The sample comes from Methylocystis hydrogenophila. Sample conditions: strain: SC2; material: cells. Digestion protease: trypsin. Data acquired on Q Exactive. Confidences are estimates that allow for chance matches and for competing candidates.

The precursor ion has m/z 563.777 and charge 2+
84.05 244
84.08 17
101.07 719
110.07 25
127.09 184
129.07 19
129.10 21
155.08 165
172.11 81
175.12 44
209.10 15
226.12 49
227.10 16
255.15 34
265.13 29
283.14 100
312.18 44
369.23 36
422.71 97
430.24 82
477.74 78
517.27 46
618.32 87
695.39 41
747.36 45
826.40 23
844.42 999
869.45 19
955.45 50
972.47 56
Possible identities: {"GPQPETSPTGR": "very strong"}
Mods: none
Backbone bonds with an ion: 7 of 10
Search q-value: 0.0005
Marked peaks:
175.12 y1 +R
430.24 y4 +PTG
517.27 y5 +S
618.32 y6 +T
747.36 y7 +E
844.42 y8 +P
422.71 y8(2+)
972.47 y9 +Q
155.08 b2 +GP
283.14 b3 +Q
826.40 y8-H2O
955.45 y9-NH3
477.74 y9-H2O(2+)
265.13 b3-H2O
127.09 a2
255.15 a3
226.12 internal PQ
227.10 internal PE
84.05 imm E-H2O
101.07 imm Q